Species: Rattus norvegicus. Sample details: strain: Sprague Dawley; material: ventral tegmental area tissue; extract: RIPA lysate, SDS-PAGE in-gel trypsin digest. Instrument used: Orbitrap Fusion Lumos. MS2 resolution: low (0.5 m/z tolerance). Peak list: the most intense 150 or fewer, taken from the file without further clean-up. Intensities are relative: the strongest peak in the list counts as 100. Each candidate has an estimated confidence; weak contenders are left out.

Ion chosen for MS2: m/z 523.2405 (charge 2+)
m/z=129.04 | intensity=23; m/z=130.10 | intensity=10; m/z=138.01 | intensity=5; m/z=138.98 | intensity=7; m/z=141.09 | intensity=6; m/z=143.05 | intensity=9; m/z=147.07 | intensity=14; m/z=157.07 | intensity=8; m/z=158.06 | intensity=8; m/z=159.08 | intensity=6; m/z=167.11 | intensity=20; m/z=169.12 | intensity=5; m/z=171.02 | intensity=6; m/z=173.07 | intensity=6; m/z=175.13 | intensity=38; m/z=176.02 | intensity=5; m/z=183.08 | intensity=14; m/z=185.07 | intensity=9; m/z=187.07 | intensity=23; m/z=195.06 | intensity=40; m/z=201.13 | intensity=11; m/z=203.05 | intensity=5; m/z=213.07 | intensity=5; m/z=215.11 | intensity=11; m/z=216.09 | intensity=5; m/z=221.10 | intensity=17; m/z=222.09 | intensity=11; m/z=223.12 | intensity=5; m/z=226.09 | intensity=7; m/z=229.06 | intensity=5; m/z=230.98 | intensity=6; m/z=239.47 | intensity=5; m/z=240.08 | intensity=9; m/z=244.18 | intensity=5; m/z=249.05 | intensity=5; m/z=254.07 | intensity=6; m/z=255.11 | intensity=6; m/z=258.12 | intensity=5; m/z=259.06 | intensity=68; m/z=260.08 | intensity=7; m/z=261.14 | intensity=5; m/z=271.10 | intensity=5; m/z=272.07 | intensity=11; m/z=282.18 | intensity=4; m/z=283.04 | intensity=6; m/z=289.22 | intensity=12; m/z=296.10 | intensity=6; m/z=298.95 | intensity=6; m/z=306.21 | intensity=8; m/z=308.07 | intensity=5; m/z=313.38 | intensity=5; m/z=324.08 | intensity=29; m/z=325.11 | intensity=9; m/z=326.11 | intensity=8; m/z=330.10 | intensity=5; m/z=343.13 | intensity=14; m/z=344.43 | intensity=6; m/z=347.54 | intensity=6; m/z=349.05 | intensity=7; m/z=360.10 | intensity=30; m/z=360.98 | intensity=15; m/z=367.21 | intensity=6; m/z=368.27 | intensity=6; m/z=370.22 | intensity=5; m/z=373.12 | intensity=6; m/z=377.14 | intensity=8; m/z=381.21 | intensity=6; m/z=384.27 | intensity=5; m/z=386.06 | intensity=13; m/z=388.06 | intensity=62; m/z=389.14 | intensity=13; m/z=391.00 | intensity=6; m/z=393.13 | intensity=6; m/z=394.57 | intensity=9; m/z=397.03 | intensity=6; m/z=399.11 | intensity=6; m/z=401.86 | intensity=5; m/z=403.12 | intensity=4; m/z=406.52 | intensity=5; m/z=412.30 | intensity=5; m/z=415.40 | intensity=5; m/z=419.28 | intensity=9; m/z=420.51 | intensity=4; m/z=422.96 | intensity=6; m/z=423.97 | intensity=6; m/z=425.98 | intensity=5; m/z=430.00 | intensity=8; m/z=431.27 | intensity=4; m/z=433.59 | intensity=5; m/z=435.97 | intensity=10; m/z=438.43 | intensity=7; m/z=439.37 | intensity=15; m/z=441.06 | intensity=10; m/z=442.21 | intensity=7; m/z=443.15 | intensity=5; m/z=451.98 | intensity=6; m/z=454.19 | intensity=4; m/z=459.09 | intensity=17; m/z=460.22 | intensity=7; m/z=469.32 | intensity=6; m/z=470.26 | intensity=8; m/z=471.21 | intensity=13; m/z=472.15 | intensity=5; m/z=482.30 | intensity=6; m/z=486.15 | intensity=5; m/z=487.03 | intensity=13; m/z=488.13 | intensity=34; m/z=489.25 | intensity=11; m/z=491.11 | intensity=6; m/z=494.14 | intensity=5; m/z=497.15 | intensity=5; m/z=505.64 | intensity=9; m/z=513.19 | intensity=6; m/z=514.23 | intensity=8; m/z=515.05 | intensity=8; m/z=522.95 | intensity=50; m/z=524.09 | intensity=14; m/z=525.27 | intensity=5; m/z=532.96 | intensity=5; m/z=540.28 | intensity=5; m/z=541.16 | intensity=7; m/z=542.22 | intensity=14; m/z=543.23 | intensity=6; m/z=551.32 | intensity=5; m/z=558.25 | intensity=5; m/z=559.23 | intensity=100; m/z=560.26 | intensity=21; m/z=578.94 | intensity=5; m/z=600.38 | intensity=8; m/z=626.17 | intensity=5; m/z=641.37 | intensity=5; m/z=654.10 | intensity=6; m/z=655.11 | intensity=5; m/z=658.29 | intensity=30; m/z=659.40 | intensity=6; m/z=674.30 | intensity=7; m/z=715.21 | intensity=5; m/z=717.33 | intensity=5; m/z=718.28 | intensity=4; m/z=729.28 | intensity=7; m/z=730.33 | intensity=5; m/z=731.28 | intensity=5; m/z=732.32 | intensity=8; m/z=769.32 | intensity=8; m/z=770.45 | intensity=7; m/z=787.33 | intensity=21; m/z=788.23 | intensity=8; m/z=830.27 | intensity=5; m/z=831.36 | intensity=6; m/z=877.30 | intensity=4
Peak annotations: 175.13 y1+ +R, 289.22 y2+ +N, 488.13 y4+ +QA, 559.23 y5+ +A, 658.29 y6+ +V, 787.33 y7+ +E, 259.06 b2+ +[Ammonia-loss]-QM[Oxidation], 388.06 b3+ +E, 487.03 b4+ +V, 558.25 b5+ +A, 157.07 y1-H2O+, 272.07 y2-NH3+, 343.13 y3-NH3+, 471.21 y4-NH3+, 542.22 y5-NH3+, 769.32 y7-H2O+, 230.98 a2+, 360.10 y3+ or a3+, 514.23 precursor-H2O++, 389.14 b3+ isotope, 472.15 y4-NH3+ isotope, 489.25 y4+ isotope, 543.23 y5-NH3+ isotope, 560.26 y5+ isotope, 659.40 y6+ isotope, 788.23 y7+ isotope
Potential peptides:
1. [Ammonia-loss]-QM[Oxidation]EVAQANR, 0.99
Modifications: ammonia loss on the N-terminus and oxidation on M2; Monoisotopic mass: 1044.4658 Da; Cleavages seen: 6 of 8; Residues the ladder does not order: Q1-M2, Q6-A7